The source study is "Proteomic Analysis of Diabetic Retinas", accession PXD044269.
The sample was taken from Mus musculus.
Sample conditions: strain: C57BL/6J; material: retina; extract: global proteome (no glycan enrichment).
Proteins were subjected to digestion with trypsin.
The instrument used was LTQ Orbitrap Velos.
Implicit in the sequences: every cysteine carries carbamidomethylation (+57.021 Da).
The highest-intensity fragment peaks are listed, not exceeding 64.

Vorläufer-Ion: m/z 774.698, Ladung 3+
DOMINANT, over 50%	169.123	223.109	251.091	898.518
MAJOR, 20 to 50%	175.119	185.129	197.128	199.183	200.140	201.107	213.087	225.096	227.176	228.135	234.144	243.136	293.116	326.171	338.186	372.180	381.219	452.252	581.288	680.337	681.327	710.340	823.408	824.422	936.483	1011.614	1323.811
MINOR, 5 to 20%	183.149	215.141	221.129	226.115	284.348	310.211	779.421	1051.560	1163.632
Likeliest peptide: SYYEANDSASAINIIEEAFSK [90%]
Formula: C102H152N24O38
Backbone bonds with an ion: 7 of 20
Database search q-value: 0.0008
Neutral mass: 2321.072 Da
Assignments: 223.109 a2 | 234.144 y2 | 372.180 internal-IEE | 381.219 y3 | 452.252 y4 | 581.288 y5 | 710.340 y6 | 823.408 y7 | 1163.632 y10